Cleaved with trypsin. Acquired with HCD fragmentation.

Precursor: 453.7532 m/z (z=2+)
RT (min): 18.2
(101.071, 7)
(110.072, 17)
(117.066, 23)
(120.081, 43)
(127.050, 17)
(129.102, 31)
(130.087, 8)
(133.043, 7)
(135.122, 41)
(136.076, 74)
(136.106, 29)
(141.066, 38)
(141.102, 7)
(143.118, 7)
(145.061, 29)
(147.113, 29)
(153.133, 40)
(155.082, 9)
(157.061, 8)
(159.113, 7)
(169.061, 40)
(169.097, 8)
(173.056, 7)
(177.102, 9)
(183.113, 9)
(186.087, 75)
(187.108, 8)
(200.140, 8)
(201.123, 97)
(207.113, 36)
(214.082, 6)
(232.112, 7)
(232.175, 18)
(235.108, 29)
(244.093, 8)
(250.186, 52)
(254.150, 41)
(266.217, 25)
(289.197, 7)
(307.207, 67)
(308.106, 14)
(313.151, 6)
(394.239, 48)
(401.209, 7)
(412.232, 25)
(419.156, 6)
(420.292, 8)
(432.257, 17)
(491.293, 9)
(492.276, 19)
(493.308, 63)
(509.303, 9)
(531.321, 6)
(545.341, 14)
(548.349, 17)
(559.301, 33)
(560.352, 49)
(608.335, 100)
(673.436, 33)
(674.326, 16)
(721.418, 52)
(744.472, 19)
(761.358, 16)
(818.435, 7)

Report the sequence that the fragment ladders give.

Precursor m/z = 453.7532, charge = 2+, neutral mass = 905.492 Da.

With water plus a proton (19.018) as the starting point, the y ladder from the C-terminus reads:
y1 153.133: +134.115 = K(+6.02)
y2 250.186: +97.053 = P
y3 307.207: +57.021 = G
y4 394.239: +87.032 = S
y5 493.308: +99.069 = V
y6 608.335: +115.027 = D
y7 721.418: +113.083 = L/I
How far from the last y ion to MH+? 185.08 = a gap, perhaps A + N, or G + Q

These steps get as far as <gap 185.08>LDVSGPK[Label:13C(6)], leaving the gaps open. L is written for L/I.

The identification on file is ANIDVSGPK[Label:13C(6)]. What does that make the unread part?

AN accounts for the 185.08 gap (calc. 185.080).
Its calculated mass is 905.491 Da, and the precursor gives 905.492.

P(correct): 99%
Ions assigned: [(135.122, "y1-H2O"), (136.106, "y1-NH3"), (153.133, "y1"), (169.061, "b2-NH3"), (186.087, "b2"), (232.175, "y2-H2O"), (250.186, "y2"), (289.197, "y3-H2O"), (307.207, "y3"), (394.239, "y4"), (493.308, "y5"), (608.335, "y6"), (721.418, "y7"), (818.435, "y8-NH3")]